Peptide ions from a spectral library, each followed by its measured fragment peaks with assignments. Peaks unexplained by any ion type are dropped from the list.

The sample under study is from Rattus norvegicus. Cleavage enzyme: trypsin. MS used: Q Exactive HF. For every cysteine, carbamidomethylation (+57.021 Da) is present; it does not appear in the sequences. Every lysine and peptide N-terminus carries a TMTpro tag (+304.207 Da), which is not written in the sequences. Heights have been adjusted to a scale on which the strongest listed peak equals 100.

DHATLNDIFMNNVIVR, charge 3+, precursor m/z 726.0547
110.071	58	immonium H
120.081	32	immonium F
175.119	24	y(1)
228.134	10	LN internal
305.215	12	whole tag
420.241	27	b(1)
527.268	11	b(7)-H2O++
529.306	16	a(2)
557.301	76	b(2)
628.338	48	b(3)
711.375	54	b(4)-H2O
714.427	28	y(6)
729.385	56	b(4)
824.459	11	b(5)-H2O
845.466	50	y(7)
992.535	99	y(8)
1054.517	15	b(7)-NH3
1071.540	100	b(7)
1105.619	28	y(9)
1184.623	10	b(8)
1220.647	21	y(10)
1334.686	54	y(11)
1548.820	10	y(13)
Reliability: confident

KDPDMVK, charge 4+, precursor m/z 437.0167
213.087	4	DP internal
305.214	4	whole tag
451.320	60	y(1)
550.388	16	y(2)
681.429	2	y(3)
709.521	1	a(1)
737.516	4	b(1)
852.543	39	b(2)
949.595	2	b(3)
1064.623	100	b(4)
1167.668	5	a(5)
1195.663	16	b(5)
Reliability: confident

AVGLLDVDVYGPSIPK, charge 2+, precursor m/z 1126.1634
136.076	2	immonium Y
305.215	7	whole tag
348.257	4	a(1)
376.252	17	b(1)
447.325	2	a(2)
451.320	7	y(1)
475.320	14	b(2)
532.342	9	b(3)
548.373	100	y(2)
617.431	5	a(4)
645.426	19	b(4)
661.457	6	y(3)
730.517	1	a(5)
748.488	1	y(4)
758.510	16	b(5)
845.541	14	y(5)
873.536	35	b(6)
902.563	18	y(6)
944.607	2	a(7)
972.605	16	b(7)
1065.628	10	y(7)
1087.633	44	b(8)
1117.661	2	prec-NH3++
1158.706	3	a(9)
1164.696	5	y(8)
1186.701	28	b(9)
1279.723	4	y(9)
1321.772	3	a(10)
1349.765	18	b(10)
1378.791	3	y(10)
1406.786	12	b(11)
1493.817	2	y(11)
1572.860	3	b(13)-H2O
1590.871	4	b(13)
1675.963	2	a(14)
1685.944	6	b(14)-H2O
1703.957	3	b(14)
2251.326	20	prec
Reliability: confident